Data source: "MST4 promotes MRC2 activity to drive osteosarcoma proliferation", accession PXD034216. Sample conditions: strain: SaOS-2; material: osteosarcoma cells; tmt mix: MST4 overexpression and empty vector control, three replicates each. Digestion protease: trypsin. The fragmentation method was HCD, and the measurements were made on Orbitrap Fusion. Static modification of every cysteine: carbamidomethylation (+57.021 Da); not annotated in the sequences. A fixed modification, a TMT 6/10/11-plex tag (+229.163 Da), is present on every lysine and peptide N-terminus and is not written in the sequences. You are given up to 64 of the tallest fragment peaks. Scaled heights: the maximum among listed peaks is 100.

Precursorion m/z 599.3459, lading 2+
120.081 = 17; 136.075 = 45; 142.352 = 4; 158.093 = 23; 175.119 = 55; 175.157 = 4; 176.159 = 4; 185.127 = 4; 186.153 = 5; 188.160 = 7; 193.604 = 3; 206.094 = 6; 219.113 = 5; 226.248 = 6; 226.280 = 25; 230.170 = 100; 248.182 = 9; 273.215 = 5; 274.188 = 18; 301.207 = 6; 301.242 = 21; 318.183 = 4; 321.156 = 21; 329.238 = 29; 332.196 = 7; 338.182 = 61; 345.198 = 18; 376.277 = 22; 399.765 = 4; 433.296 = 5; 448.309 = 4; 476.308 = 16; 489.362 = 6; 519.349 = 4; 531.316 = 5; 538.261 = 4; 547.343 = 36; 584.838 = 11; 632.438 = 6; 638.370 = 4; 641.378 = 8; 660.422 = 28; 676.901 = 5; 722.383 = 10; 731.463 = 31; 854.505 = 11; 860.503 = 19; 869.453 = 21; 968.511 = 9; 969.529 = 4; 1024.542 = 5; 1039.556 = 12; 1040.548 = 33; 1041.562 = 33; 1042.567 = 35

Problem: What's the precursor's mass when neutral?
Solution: Taking the proton mass 1.00728 off the m/z and then multiplying by 2 gives 1196.677 Da.

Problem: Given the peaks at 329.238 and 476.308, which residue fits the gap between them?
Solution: The match is phenylalanine (F): gap 147.070, residue mass 147.068.

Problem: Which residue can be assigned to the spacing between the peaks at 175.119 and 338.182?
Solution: Here the gap is 163.063, a match for tyrosine (Y) with its residue mass of 163.063.

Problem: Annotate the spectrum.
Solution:
* 175.119 = y1 +R
* 338.182 = y2 +Y
* 538.261 = y4 +AE
* 722.383 = y6 +AL
* 869.453 = y7 +F
* 329.238 = b1 +V
* 476.308 = b2 +F
* 547.343 = b3 +A
* 660.422 = b4 +L
* 731.463 = b5 +A
* 860.503 = b6 +E
* 158.093 = y1-NH3
* 321.156 = y2-NH3
* 301.242 = a1
* 448.309 = a2
* 519.349 = a3
* 185.127 = internal AL
* 219.113 = internal FA
* 332.196 = internal FAL
* 120.081 = F immonium
* 136.075 = Y immonium
* 230.170 = whole tag

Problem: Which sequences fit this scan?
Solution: VFALAEYR
Match probability: 99%

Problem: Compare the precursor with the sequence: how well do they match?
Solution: The theoretical value, m/z 599.3451, yields a relative error of +1.3 ppm.

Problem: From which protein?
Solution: Zinc finger and BTB domain-containing protein 38 (ZBTB38, Q8NAP3), residues 496 to 503; the same sequence is also encoded elsewhere (other genes: 1).

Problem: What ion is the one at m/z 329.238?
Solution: What appears at m/z 329.238 is b1, namely the first residue (V), charge 1+.

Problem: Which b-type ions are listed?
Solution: b1, b2, b3, b4, b5 and b6.